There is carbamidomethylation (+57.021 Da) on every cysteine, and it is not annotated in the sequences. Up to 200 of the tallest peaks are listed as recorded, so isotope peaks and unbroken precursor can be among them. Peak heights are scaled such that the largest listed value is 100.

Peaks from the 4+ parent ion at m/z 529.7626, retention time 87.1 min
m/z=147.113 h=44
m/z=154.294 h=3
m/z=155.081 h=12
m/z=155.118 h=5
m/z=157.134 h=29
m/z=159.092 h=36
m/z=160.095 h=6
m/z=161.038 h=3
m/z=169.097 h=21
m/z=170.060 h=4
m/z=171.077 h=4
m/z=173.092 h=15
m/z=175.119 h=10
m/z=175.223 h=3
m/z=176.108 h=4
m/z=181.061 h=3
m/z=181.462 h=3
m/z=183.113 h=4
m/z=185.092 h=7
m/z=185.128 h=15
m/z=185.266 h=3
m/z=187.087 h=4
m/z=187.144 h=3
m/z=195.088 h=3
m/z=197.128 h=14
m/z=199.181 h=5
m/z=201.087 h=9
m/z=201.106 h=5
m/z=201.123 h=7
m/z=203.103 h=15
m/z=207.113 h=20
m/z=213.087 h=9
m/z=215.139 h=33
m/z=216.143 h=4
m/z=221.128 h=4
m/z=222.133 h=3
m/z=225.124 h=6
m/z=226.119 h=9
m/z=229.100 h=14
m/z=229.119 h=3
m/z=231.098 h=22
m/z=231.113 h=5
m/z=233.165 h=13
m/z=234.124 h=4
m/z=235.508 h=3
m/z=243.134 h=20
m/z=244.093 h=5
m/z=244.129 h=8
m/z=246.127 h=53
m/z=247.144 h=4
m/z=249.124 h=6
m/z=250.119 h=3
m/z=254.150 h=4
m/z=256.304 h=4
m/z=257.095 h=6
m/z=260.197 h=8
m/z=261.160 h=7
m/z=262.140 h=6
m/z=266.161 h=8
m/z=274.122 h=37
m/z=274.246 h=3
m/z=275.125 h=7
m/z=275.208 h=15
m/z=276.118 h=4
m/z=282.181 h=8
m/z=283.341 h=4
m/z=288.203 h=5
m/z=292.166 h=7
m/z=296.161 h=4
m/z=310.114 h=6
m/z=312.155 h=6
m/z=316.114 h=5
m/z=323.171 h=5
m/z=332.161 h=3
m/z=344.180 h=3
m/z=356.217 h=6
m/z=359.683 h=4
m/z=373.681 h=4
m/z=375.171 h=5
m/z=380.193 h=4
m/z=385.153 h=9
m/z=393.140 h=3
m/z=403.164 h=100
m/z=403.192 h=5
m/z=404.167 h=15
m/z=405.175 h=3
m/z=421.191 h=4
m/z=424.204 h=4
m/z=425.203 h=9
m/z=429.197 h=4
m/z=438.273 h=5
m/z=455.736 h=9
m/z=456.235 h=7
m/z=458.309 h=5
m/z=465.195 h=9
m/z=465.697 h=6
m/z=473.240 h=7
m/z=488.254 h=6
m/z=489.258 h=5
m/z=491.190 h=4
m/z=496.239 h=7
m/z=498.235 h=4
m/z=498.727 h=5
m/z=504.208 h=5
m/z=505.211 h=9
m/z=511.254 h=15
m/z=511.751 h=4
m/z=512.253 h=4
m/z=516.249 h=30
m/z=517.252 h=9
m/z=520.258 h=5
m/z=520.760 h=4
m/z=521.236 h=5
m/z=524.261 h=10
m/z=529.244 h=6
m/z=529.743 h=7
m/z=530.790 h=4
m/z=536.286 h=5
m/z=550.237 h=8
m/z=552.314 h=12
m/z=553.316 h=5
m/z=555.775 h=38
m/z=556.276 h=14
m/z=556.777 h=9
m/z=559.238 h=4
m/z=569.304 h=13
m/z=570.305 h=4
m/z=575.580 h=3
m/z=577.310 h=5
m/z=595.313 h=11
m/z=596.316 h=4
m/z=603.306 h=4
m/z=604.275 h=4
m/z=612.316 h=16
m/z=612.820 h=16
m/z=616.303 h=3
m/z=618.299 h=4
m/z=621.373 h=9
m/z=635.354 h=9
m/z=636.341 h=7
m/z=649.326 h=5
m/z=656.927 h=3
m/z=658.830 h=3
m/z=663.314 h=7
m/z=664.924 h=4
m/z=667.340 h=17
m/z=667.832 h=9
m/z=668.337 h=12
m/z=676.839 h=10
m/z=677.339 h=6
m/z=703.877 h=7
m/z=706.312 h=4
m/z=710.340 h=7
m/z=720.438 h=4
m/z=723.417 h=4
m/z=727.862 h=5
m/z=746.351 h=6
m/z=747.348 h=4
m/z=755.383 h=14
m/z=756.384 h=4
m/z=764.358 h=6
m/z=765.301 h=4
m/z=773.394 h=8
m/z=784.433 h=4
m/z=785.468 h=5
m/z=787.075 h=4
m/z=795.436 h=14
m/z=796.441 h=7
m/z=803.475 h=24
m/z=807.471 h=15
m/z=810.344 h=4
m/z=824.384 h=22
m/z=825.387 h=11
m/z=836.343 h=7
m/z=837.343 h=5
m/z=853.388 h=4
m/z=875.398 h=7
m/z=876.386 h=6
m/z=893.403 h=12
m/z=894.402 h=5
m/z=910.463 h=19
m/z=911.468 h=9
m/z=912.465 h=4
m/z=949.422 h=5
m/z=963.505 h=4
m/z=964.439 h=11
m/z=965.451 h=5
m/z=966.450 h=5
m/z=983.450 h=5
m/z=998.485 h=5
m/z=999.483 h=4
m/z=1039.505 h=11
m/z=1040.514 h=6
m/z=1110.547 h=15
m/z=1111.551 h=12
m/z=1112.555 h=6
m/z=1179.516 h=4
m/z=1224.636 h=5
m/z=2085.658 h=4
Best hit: CLELFTELAEDKDNYKK, probability 99%
Molecular formula: C93H146N22O32S | Calculated monoisotopic mass: 2115.0194 Da | Error: +0.9 ppm | Bonds covered: 15 of 16 | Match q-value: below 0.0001 | From protein: Heat shock protein 90, alpha (cytosolic), class A member 1, tandem duplicate 2 (hsp90aa1.2, A0A8C4DEJ3) | Order not fixed by the main ion series: C1-L2
Ion assignments:
m/z 147.113: y1
m/z 157.134: int. LA-CO
m/z 173.092: int. AE-CO
m/z 185.128: int. LA
m/z 201.087: int. AE
m/z 203.103: int. TE-CO
m/z 213.087: int. TE-H2O
m/z 215.139: int. LE-CO
m/z 216.143: int. LE-CO iso1
m/z 221.128: int. FT-CO
m/z 225.124: int. LE-H2O
m/z 231.098: int. TE
m/z 231.113: int. FT-H2O
m/z 233.165: int. LF-CO
m/z 243.134: int. LE
m/z 244.129: int. DK
m/z 246.127: a2
m/z 249.124: int. FT
m/z 261.160: int. LF
m/z 274.122: b2
m/z 275.125: b2 iso1
m/z 275.208: y2
m/z 292.166: int. YK
m/z 316.114: int. AED
m/z 344.180: int. TEL
m/z 356.217: int. LEL
m/z 375.171: a3
m/z 385.153: b3-H2O
m/z 393.140: int. DNY
m/z 403.164: b3
m/z 404.167: b3 iso1
m/z 429.197: int. LAED
m/z 438.273: y3
m/z 455.736: y7++
m/z 456.235: y7++ iso1
m/z 488.254: a4
m/z 498.235: b4-H2O
m/z 511.254: y8-H2O++
m/z 511.751: y8-H2O++ iso1
m/z 512.253: y8-H2O++ iso2
m/z 516.249: b4
m/z 517.252: b4 iso1
m/z 520.258: y8++
m/z 520.760: y8++ iso1
m/z 521.236: int. KDNY
m/z 552.314: y4
m/z 553.316: y4 iso1
m/z 555.775: y9++
m/z 556.276: y9++ iso1
m/z 556.777: y9++ iso2
m/z 603.306: y10-H2O++
m/z 612.316: y10++
m/z 612.820: y10++ iso1
m/z 649.326: y5-H2O
m/z 663.314: b5
m/z 667.340: y5
m/z 667.832: y11-H2O++
m/z 668.337: y11-H2O++ iso1
m/z 676.839: y11++
m/z 677.339: y11++ iso1
m/z 746.351: b6-H2O
m/z 747.348: b6-H2O iso1
m/z 764.358: b6
m/z 795.436: y6
m/z 796.441: y6 iso1
m/z 875.398: b7-H2O
m/z 893.403: b7
m/z 894.402: b7 iso1
m/z 910.463: y7
m/z 911.468: y7 iso1
m/z 912.465: y7 iso2
m/z 1039.505: y8
m/z 1040.514: y8 iso1
m/z 1110.547: y9
m/z 1111.551: y9 iso1
m/z 1112.555: y9 iso2

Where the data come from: Species: Dicentrarchus labrax. Conditions of this sample: material: liver; time: 85 days of feeding. The proteins underwent trypsin digestion. Instrument of acquisition: Q Exactive.